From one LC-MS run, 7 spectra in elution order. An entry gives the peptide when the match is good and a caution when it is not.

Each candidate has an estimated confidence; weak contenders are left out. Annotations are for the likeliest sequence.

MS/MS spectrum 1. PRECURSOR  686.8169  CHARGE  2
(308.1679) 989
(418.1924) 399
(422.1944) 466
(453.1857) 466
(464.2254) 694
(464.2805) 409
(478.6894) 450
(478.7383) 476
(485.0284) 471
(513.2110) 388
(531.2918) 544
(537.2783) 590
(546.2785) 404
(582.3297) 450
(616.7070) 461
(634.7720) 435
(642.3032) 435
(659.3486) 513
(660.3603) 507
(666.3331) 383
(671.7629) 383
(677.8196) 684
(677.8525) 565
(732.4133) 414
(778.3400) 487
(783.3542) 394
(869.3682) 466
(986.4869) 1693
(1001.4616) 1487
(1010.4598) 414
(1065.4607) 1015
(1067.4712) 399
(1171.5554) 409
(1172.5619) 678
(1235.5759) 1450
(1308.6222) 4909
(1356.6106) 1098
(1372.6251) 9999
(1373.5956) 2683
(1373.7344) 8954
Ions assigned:
y4+: 531.2918
y5+: 659.3486
y9+: 1065.4607
y11+: 1235.5759
b3+: 308.1679
y7-H2O++: 422.1944
y9-CH4SO+: 1001.4616
precursor-H2O++: 677.8196
precursor+: 1372.6251
Candidates:
1. HGLGM[Oxidation]SDQIENR (90%)
Formula: C54H89N19O21S | Theoretical neutral mass: 1371.6201 Da | Bonds covered: 4 of 11 | Stretches of unproven order: G2-L3, G4-D7, I9-R12

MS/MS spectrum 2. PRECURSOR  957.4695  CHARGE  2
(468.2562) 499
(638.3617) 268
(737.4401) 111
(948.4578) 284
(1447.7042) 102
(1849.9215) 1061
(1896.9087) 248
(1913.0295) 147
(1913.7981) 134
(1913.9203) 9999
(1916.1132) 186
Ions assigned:
y4+: 468.2562
y6+: 638.3617
y7+: 737.4401
precursor-H2O++: 948.4578
precursor+: 1913.9203
Candidates:
1. M[Oxidation]TDEAGEDAKLVAVPHSK (60%)

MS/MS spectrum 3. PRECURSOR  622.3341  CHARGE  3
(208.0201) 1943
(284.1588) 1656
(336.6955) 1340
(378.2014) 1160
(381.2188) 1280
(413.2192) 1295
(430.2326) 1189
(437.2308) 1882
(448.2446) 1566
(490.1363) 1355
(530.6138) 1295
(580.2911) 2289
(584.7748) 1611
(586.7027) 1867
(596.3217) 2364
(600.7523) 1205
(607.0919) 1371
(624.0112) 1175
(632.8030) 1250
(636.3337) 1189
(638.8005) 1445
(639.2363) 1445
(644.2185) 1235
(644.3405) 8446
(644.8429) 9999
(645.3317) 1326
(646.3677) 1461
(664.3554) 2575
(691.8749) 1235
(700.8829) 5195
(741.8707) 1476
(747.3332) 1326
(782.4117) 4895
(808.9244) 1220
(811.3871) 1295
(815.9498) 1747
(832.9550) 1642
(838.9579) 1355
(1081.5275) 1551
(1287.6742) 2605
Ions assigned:
y5+: 646.3677
y11+: 1287.6742
y11++: 644.3405
y12++: 700.8829
y13++: 782.4117
y14++: 838.9579
y12-H2O++: 691.8749
b3-H2O+: 284.1588
internal TLY: 378.2014
y11++ isotope: 644.8429
Candidates:
1. STLYLPDTAKEELEKK (90%)
Formula: C83H137N19O29 | Theoretical neutral mass: 1863.9830 Da | Bonds covered: 5 of 15 | Stretches of unproven order: S1-T2, P6-E11, E12-K16

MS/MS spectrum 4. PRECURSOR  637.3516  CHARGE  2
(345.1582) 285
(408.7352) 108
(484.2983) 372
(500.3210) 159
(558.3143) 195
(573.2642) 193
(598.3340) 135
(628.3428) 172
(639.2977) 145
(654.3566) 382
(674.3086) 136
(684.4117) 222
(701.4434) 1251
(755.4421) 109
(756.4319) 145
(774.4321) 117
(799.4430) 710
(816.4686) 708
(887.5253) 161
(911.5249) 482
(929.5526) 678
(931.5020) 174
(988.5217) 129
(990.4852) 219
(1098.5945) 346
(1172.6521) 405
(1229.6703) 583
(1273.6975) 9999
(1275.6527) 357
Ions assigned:
y6+: 701.4434
y7+: 816.4686
y7++: 408.7352
y8+: 929.5526
y9++: 558.3143
y10+: 1172.6521
b3+: 345.1582
b5+: 573.2642
b6+: 674.3086
y4-NH3+: 484.2983
y6-NH3+: 684.4117
y7-NH3+: 799.4430
y8-H2O+: 911.5249
y9-NH3+: 1098.5945
precursor-H2O++: 628.3428
precursor+: 1273.6975
Candidates:
1. TGWLDTVAVRR (99%)
Formula: C56H92N18O16 | Theoretical neutral mass: 1272.6939 Da | Bonds covered: 6 of 10 | Stretches of unproven order: V7-R11

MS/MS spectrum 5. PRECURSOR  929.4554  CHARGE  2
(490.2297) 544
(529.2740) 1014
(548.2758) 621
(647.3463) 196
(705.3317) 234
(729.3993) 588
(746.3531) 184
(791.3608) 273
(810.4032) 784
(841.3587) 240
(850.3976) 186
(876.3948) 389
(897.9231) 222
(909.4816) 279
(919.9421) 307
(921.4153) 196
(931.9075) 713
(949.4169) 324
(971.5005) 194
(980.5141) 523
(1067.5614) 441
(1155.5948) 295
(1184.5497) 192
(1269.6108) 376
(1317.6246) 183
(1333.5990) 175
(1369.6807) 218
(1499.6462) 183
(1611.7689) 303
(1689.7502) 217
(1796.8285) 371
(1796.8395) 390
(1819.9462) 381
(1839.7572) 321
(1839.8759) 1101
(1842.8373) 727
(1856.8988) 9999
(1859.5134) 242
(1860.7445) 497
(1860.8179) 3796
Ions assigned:
y5+: 548.2758
y6+: 647.3463
y7+: 810.4032
y8+: 909.4816
y9+: 980.5141
y10+: 1067.5614
y12+: 1269.6108
y15+: 1611.7689
b4+: 490.2297
b7+: 791.3608
b9+: 949.4169
Candidates:
1. FVNEVDSSAVYVNASTR (99%)
Formula: C80H124N22O29 | Theoretical neutral mass: 1856.8905 Da | Bonds covered: 9 of 16 | Stretches of unproven order: F1-V2, N3-E4, D6-S7, N13-R17

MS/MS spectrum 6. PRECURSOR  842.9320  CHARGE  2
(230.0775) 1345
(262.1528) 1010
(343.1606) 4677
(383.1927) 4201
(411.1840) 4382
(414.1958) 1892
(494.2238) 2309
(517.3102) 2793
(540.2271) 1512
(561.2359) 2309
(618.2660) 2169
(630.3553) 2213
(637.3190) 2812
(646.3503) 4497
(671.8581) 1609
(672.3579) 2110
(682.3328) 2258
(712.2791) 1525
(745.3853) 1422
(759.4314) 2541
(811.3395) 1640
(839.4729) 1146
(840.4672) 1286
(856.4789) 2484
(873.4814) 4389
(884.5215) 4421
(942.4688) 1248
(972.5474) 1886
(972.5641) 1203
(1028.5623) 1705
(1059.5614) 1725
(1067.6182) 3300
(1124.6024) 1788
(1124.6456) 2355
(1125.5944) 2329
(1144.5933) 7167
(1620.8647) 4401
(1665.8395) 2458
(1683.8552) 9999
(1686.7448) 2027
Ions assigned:
y6+: 630.3553
y10+: 1067.6182
y11+: 1124.6456
y13++: 671.8581
b2+: 230.0775
b3+: 343.1606
b4+: 414.1958
b5+: 561.2359
b6+: 618.2660
y8-H2O+: 839.4729
y8-NH3+: 840.4672
y13++ isotope: 672.3579
Candidates:
1. NDIAM[Oxidation]GPLINAAALER (90%)
Formula: C71H121N21O24S | Theoretical neutral mass: 1683.8614 Da | Bonds covered: 6 of 15 | Stretches of unproven order: N1-D2, P7-N10, A11-R16

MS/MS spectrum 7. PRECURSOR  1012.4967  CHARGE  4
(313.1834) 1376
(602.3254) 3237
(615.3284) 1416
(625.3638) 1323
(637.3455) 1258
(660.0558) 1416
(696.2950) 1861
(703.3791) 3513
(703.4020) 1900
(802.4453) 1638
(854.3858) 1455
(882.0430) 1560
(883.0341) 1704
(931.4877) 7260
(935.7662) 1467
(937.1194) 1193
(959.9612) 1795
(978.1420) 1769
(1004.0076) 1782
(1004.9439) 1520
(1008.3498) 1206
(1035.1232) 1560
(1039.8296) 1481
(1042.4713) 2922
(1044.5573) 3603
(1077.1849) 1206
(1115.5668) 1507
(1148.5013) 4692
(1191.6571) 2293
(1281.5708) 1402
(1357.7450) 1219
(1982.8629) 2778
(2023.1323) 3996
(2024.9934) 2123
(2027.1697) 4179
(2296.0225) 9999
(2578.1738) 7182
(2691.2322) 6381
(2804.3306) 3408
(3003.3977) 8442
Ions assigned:
y6+: 602.3254
y7+: 703.3791
y8+: 802.4453
y9+: 931.4877
y10+: 1044.5573
b17+: 1982.8629
b20+: 2296.0225
b20++: 1148.5013
b23+: 2578.1738
b24+: 2691.2322
b25+: 2804.3306
b26+++: 978.1420
b27+: 3003.3977
b30+++: 1115.5668
Candidates:
1. NFDNMREDEGLADRATFVVDPQGIIQAIEVTAEGIGR (90%)
Formula: C173H276N50O60S | Theoretical neutral mass: 4045.9804 Da | Bonds covered: 11 of 36 | Stretches of unproven order: N1-F17, V18-D20, P21-G23, A32-R37

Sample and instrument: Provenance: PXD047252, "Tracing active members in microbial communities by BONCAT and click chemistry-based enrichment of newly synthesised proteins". The study's record names Saccharomyces cerevisiae and Escherichia coli str. K-12 substr. W3110. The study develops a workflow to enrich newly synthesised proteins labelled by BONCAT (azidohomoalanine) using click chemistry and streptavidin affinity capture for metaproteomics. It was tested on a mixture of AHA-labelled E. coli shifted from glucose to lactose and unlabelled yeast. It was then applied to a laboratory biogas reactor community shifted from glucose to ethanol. Sample details: extract: newly synthesised protein eluate (amino acid-blocked streptavidin beads). Proteins were proteolysed with trypsin. Spectra were acquired on Bruker Daltonics timsTOF series.